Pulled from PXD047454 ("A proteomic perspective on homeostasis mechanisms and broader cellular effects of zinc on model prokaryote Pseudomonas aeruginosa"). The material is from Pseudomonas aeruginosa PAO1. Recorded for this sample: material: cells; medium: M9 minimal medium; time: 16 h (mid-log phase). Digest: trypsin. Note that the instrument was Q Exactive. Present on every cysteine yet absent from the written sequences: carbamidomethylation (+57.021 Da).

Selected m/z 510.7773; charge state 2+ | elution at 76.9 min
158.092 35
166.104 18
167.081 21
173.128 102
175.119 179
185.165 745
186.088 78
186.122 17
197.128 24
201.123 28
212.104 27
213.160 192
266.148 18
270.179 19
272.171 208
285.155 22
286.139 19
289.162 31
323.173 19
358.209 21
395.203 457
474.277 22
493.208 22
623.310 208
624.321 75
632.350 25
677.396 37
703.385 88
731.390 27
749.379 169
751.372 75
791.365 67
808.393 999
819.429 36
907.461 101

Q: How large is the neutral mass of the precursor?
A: 1019.540 Da, where the mass equals 2 times (m/z − 1.00728).

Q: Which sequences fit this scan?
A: LVGQLDGYR
Match probability: 99%
Other candidates: none found

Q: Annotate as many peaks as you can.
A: y1 175.119, y3 395.203, y5 623.310, y6 751.372, y7 808.393, y8 907.461, b2 213.160, b3 270.179, y1-NH3 158.092, y4-NH3 493.208, y7-NH3 791.365, a2 185.165, int. GQ 186.088, int. VGQ 285.155, int. LDG 286.139

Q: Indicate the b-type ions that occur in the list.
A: b2 and b3.

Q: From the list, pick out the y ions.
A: y1, y3, y5, y6, y7 and y8.

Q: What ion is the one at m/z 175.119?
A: The ion at m/z 175.119 is y1, corresponding to the last residue (R), charge 1+.

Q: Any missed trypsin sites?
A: None.